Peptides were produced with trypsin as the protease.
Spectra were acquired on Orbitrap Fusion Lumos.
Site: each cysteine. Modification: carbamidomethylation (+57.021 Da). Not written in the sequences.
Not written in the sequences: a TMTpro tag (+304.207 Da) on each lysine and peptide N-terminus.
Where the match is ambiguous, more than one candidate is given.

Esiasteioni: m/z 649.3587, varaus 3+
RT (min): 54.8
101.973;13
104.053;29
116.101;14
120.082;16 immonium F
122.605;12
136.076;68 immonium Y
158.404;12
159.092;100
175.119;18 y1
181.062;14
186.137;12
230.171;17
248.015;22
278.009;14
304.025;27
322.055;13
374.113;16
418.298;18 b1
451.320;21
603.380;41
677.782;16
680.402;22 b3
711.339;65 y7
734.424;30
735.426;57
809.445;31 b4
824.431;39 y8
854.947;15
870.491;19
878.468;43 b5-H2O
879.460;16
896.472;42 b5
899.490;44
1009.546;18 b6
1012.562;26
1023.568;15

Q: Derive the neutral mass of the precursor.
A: M = (m/z − 1.00728) × 3 = 1945.054 Da.

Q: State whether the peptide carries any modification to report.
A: No reportable modification.

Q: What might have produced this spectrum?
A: LFDESILIGSGYTAR
Confidence in the match: firm, 99%
Alternatives: none close